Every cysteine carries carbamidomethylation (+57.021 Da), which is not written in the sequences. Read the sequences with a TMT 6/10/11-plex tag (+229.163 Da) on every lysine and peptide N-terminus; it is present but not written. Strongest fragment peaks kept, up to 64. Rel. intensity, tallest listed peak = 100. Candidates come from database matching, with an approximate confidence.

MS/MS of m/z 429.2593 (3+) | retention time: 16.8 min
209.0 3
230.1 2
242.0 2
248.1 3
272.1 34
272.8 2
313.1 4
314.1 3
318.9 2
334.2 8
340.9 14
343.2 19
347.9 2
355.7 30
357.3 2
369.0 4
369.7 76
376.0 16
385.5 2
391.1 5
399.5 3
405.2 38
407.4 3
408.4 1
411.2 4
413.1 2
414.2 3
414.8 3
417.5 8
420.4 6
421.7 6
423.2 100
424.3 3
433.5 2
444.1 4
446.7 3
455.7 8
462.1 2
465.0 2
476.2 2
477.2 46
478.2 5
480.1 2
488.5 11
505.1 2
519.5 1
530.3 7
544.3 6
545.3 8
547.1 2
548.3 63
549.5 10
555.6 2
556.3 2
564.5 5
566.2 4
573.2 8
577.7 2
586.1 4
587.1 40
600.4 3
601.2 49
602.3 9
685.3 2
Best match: SGNIHATK
Probability: 0.95
Theoretical neutral mass: 1284.7556 Da; Mass error: +0.4 ppm; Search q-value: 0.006; Precursor neutral mass: 1284.756 Da; Order not shown by the fragments: S1-I4
Interpreted peaks: 423.2 -> precursor-H2O 3+ | 369.7 -> b5 2+ | 548.3 -> y3 | 601.2 -> b4 | 477.2 -> y2 | 405.2 -> b6 2+ | 343.2 -> y4 2+ | 549.5 -> y3 iso1 | 602.3 -> b4 iso1 | 455.7 -> b7 2+ | 530.3 -> y3-H2O | 478.2 -> y2 iso1 | 685.3 -> y4

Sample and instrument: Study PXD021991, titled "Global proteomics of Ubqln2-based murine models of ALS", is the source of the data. The study covers Homo sapiens and Mus musculus. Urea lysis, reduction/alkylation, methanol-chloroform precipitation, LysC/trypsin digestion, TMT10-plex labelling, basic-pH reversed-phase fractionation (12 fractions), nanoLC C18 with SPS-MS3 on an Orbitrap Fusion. The sample: material: hippocampus; tmt channels: Ubqln2 knockout and wild type littermates mixed; method: TMT10-plex SPS-MS3, Orbitrap Fusion; fraction: 7. The digesting enzyme was trypsin. Fragmentation used: CID. Fragment tolerance: 0.5 m/z.